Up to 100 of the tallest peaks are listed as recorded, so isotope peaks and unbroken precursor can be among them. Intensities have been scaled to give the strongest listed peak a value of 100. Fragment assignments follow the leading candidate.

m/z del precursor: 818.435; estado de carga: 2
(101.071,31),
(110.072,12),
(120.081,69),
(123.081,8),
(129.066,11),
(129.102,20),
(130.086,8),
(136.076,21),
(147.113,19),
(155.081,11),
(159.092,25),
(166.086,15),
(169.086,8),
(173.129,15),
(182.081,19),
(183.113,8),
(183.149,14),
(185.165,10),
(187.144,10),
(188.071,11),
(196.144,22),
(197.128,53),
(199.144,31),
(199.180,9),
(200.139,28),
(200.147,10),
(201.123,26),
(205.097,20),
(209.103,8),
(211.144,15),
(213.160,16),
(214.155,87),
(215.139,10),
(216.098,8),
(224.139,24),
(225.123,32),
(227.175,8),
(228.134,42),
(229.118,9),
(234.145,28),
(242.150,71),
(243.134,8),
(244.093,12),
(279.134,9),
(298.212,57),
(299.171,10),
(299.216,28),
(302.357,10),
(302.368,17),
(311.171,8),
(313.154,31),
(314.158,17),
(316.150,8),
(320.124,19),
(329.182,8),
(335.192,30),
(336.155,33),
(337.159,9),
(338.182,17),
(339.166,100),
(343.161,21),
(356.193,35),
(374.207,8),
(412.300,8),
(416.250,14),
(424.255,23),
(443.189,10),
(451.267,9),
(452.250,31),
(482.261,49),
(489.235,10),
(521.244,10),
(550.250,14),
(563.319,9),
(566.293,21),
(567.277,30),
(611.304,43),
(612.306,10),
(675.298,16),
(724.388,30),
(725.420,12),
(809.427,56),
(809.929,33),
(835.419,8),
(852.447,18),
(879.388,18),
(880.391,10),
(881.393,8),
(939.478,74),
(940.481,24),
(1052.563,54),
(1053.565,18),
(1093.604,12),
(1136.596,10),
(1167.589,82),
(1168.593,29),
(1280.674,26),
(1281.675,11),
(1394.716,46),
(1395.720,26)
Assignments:
b3-NH3 339.17
a2 214.16
y10 1167.59
y8 939.48
b2 242.15
imm F 120.08
parent-H2O 2+ 809.43
y9 1052.56
y4 482.26
y12 1394.72
y5 611.30
internal LN 228.13
b3 356.19
parent-H2O 2+ iso1 809.93
internal FTS 336.16
b2-NH3 225.12
b4-NH3 452.25
a1 101.07
b5-NH3 567.28
y3 335.19
y6 724.39
y10 iso1 1168.59
y2 234.15
internal LN-CO 200.14
internal LS 201.12
y11 1280.67
y12 iso1 1395.72
y8 iso1 940.48
b2-H2O 224.14
internal NLD 343.16
b5-H2O 566.29
y1-H2O 129.10
y1 147.11
y9 iso1 1053.57
y7 852.45
b3-H2O 338.18
internal LS-CO 173.13
y11 iso1 1281.68
b10-H2O 1136.60
internal IE-CO 215.14
y5 iso1 612.31
internal FTS iso1 337.16
internal LD 229.12
b4-H2O 451.27
internal SQ 216.10
internal DLS 316.15
internal LSQ-H2O 311.17
internal LSQ 329.18
internal LS-H2O 183.11
y7-NH3 835.42
y1-NH3 130.09
internal IE 243.13
Putative peptide: QLNLDLSQIEFTSK
Posterior probability: 99%
Modified residues: none
Elemental formula: C72H118N18O25
Calculated monoisotopic mass: 1634.8516 Da
Matched intensity: 67%
Bonds covered: 12 of 13

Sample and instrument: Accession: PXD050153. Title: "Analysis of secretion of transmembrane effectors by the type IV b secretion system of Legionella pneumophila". Taxon: Legionella pneumophila. The enzyme used for digestion was trypsin. Fragmentation: HCD; instrument: Q Exactive.